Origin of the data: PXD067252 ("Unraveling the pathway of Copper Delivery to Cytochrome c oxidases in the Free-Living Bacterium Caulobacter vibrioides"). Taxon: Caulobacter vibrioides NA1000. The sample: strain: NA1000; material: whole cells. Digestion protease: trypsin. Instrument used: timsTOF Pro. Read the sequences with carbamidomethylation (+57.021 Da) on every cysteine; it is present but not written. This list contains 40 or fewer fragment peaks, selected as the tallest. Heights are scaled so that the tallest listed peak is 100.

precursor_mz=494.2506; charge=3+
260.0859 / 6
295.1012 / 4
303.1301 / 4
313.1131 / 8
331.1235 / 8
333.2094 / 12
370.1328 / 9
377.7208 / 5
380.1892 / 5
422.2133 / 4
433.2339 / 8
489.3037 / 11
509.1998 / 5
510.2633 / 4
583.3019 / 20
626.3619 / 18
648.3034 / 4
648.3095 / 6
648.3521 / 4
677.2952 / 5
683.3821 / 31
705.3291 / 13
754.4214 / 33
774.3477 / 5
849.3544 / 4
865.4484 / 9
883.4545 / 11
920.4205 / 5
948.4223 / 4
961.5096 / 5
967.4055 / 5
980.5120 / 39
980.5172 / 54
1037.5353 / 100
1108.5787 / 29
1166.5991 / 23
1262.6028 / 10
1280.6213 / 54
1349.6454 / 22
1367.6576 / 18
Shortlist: {"LSN(+0.98)GAGPEAGHGVSVK": "good, 95%"}
Theoretical neutral mass: 1479.7318 Da | Share of listed intensity explained: 73% | Bonds covered: 12 of 15 | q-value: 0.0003 | Species: Caulobacter vibrioides | Order not shown by the fragments: G12-V13, S14-K16
Interpreted peaks:
260.0859 / 6 (SN(+0.98)G internal)
295.1012 / 4 (unknown)
303.1301 / 4 (unknown)
313.1131 / 8 (unknown)
331.1235 / 8 (SN(+0.98)GA internal)
333.2094 / 12 (y(3))
370.1328 / 9 (unknown)
377.7208 / 5 (unknown)
380.1892 / 5 (unknown)
422.2133 / 4 (unknown)
433.2339 / 8 (y(9)-18^2)
489.3037 / 11 (y(5))
509.1998 / 5 (unknown)
510.2633 / 4 (y(11)-18^2)
583.3019 / 20 (y(13)^2)
626.3619 / 18 (y(6))
648.3034 / 4 (unknown)
648.3095 / 6 (unknown)
648.3521 / 4 (unknown)
677.2952 / 5 (unknown)
683.3821 / 31 (y(7))
705.3291 / 13 (unknown)
754.4214 / 33 (y(8))
774.3477 / 5 (unknown)
849.3544 / 4 (unknown)
865.4484 / 9 (y(9)-18)
883.4545 / 11 (y(9))
920.4205 / 5 (unknown)
948.4223 / 4 (unknown)
961.5096 / 5 (unknown)
967.4055 / 5 (unknown)
980.5120 / 39 (unknown)
980.5172 / 54 (y(10))
1037.5353 / 100 (y(11))
1108.5787 / 29 (y(12))
1166.5991 / 23 (unknown)
1262.6028 / 10 (y(14)-18)
1280.6213 / 54 (y(14))
1349.6454 / 22 (y(15)-18)
1367.6576 / 18 (y(15))